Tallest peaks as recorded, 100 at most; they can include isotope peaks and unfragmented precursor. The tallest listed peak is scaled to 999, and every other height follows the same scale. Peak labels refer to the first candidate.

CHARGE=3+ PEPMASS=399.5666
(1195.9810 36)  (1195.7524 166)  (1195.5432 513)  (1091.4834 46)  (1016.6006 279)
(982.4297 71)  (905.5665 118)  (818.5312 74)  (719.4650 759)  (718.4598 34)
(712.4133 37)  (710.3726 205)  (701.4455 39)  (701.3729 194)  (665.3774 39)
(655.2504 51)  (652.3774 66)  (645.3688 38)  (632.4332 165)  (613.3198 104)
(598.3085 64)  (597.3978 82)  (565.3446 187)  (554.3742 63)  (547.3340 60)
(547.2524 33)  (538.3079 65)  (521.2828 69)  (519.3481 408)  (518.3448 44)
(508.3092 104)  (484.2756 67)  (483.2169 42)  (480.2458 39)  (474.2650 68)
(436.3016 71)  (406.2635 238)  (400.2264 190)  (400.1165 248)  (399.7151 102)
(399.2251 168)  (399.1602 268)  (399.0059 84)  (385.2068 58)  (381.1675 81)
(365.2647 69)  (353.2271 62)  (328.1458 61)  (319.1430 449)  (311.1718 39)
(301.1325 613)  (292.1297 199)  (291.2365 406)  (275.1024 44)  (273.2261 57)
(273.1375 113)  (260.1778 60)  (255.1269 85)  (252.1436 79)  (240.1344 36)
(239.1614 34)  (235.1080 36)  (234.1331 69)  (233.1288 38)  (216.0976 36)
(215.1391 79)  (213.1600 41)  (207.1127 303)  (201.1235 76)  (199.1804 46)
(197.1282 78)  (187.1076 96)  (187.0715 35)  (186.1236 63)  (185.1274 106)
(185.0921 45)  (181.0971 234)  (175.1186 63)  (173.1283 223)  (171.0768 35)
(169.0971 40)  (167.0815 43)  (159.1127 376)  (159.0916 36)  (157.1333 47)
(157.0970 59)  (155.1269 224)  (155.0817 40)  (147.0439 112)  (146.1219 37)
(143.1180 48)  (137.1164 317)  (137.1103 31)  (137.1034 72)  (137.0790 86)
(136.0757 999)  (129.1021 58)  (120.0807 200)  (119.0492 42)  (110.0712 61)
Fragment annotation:
- Y immonium, 136.0757
- Y immonium iso1, 137.0790
- y1-H2O, 137.1164
- y2++, 146.1219
- y1, 155.1269
- y4++, 260.1778
- y2-H2O, 273.2261
- b2-NH3, 275.1024
- y2, 291.2365
- b2, 292.1297
- y3, 406.2635
- y9-H2O++, 508.3092
- y4, 519.3481
- b5-H2O, 547.2524
- y5, 632.4332
- y6, 719.4650
- y7, 818.5312
- y8, 905.5665
- y9-NH3, 1016.6006
Top hit: YQSVSLLDK[Label:13C(6)15N(2)]K[Label:13C(6)15N(2)]
Match confidence: 0.99
Modifications: a heavy SILAC label on K9 and a heavy SILAC label on K10
Monoisotopic mass: 1195.6783 Da
Precursor error: -0.3 ppm
Matched intensity: 36%
Neutral mass: 1195.678 Da
Order not fixed by the main ion series: Y1-Q2

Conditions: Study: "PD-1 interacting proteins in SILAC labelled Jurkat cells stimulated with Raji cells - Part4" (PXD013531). The sample was taken from Homo sapiens. Experimental condition: strain: Jurkat T cells with heavy-labelled Raji B cells; material: PD-1-OST affinity-purified complexes from cell lysate; extract: Strep-Tactin affinity purification. The peptides result from digestion with trypsin. Measured on Orbitrap Fusion Lumos. Fragment peaks have been charge-reduced to 1+ wherever their charge could be determined.